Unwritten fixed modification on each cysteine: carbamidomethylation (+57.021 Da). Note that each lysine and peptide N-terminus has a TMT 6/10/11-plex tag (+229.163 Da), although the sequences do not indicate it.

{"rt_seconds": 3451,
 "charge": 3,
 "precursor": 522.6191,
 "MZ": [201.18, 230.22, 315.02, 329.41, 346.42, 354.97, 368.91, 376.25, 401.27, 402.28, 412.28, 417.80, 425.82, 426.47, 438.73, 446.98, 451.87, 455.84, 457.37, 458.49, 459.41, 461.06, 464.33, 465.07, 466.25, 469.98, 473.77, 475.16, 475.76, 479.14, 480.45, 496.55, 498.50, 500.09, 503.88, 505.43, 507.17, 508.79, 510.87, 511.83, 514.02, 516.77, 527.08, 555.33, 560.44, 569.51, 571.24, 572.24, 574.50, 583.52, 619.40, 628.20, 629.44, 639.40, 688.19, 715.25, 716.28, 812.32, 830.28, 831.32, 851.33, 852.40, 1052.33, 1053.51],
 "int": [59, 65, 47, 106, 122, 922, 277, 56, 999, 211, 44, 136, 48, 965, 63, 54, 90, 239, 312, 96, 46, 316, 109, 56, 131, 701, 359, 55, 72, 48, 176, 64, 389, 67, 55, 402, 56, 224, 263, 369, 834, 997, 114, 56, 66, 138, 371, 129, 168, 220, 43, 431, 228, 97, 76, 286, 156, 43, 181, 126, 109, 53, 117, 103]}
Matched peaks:
| m/z | ion |
|---|---|
| 401.27 | y3+ |
| 201.18 | y3++ |
| 514.02 | y4+ |
| 571.24 | y5+ |
| 628.20 | y6+ |
| 315.02 | y6++ |
| 715.25 | y7+ |
| 830.28 | y8+ |
| 464.33 | y9++ |
| 555.33 | y11++ |
| 619.40 | y12++ |
| 639.40 | b4+ |
| 851.33 | b6+ |
| 426.47 | b6++ |
| 469.98 | b7++ |
| 1052.33 | b9+ |
| 527.08 | b9++ |
| 583.52 | b10++ |
| 812.32 | y8-H2O+ |
| 574.50 | b10-H2O++ |
| 498.50 | b8++ or y10++ |
| 516.77 | precursor-H2O+++ |
| 402.28 | y3+ iso1 |
| 572.24 | y5+ iso1 |
| 716.28 | y7+ iso1 |
| 852.40 | b6+ iso1 |
Call: VQIS(-18.01)PDSGGLPER
Reliability: 85%
PTMs: dehydration on S4 | Molecular formula: C65[13C]4H113N18[15N]O22 | Precursor error: -3.7 ppm | Intensity explained: 56% | Bonds covered: 9 of 12 | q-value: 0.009 | Protein match: Far upstream element-binding protein 2 (KHSRP, Q92945) | Species: Homo sapiens | Precursor neutral mass: 1564.835 Da | Order taken from the database: I3-S4, P11-R13

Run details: Source species: Homo sapiens. Experimental condition: strain: HEK293T; material: cells; extract: phosphopeptide enrichment (Fe-NTA); fraction: 3. The protease used was trypsin. Acquisition: CID on Orbitrap Fusion Lumos. The fragment scans are low resolution (about ±0.5 m/z).